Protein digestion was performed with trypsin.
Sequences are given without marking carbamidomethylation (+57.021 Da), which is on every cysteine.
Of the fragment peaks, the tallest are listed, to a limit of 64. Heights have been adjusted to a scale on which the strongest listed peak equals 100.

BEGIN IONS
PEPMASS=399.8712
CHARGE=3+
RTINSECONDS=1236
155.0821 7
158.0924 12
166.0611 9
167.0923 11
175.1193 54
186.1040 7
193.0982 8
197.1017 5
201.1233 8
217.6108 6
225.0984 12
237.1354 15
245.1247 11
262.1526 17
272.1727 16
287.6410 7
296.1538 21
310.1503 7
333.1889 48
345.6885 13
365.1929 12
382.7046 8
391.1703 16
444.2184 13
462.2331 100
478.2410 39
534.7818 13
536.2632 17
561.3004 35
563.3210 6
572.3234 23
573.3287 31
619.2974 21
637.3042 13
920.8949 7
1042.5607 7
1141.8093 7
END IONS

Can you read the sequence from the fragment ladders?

Given a precursor m/z of 399.8712 and a charge of 3+, the neutral mass equals 1196.592 Da.

y ladder from the C-terminus, baseline water + proton = 19.018:
y1 175.1193: +156.1015 = R
y2 262.1526: +87.0333 = S
y3 333.1889: +71.0363 = A
y4 462.2331: +129.0442 = E
y5 561.3004: +99.0673 = V
Gap between the last y ion and the whole peptide (MH+): 636.30 = a stretch that the mass alone does not identify

b series read N-terminus first; origin at a proton (1.007):
b2 237.1354: +236.1281 = a gap, perhaps H + V
b3 365.1929: +128.0575 = Q
b5 536.2632: +171.0703 = a gap, perhaps G + N
b6 637.3042: +101.0410 = T

So far the sequence reads <236.1281>Q<171.0703>TVEASR, with masses in place of the unread parts.

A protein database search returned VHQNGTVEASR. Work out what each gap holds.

236.1281: VH, 236.127 by calculation
171.0703: NG, 171.064 by calculation
The peptide's calculated mass is 1196.590 Da.

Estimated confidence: 99%
Peak assignments: 158.0924: y1-NH3 | 175.1193: y1 | 201.1233: internal-TV | 237.1354: b2 | 245.1247: y2-NH3 | 262.1526: y2 | 310.1503: b6-H2O^2+ | 333.1889: y3 | 365.1929: b3 | 444.2184: y4-H2O | 462.2331: y4 | 536.2632: b5 | 561.3004: y5 | 619.2974: b6-H2O | 637.3042: b6